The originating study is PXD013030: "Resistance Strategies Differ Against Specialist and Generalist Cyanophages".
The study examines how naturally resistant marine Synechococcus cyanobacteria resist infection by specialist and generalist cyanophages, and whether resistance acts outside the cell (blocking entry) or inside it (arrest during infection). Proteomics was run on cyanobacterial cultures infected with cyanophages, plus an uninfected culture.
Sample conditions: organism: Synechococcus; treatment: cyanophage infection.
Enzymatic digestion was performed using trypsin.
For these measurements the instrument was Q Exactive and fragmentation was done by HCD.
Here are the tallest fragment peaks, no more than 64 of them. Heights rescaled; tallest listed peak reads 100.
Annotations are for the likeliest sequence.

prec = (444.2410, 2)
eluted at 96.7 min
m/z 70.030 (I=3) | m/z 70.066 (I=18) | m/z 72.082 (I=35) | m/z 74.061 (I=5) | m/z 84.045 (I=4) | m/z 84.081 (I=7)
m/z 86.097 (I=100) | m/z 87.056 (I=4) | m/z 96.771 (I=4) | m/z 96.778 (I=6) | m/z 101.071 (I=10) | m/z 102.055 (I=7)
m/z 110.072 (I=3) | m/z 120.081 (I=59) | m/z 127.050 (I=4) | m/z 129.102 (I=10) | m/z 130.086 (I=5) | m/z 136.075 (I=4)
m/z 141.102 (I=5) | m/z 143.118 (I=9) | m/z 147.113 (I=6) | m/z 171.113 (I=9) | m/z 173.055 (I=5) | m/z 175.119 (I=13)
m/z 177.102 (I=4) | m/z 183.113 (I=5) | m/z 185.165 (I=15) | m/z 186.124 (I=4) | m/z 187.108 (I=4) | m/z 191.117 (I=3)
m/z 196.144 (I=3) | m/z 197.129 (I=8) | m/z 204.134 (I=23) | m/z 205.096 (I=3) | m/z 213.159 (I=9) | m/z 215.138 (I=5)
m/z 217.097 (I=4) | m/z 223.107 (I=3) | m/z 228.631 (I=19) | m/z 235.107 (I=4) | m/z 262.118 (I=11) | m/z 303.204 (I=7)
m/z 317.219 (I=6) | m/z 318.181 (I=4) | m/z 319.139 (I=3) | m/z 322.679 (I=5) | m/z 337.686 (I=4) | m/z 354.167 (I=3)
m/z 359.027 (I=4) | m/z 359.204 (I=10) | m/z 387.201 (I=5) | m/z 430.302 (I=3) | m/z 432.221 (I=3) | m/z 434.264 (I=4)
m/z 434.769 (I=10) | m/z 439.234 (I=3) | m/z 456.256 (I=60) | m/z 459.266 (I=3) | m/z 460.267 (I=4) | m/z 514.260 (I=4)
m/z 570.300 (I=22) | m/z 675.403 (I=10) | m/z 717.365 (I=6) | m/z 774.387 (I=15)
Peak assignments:
175.119: y1 +R
359.204: y3 +PS
456.256: y4 +P
228.631: y4^2+
570.300: y5 +N
717.365: y6 +F
774.387: y7 +G
171.113: b2 +LG
318.181: b3 +F
432.221: b4 +N
439.234: y4-NH3
143.118: a2
177.102: int. GF-CO
205.096: int. GF
262.118: int. FN
319.139: int. GFN
70.066: imm. P
86.097: imm. L/I
87.056: imm. N
120.081: imm. F
Proposed peptide: LGFNPPSR (0.99)
Modifications: none | Elemental formula: C40H62N12O11 | Monoisotopic mass: 886.4661 Da | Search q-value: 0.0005 | Order not fixed by the main ion series: P6-S7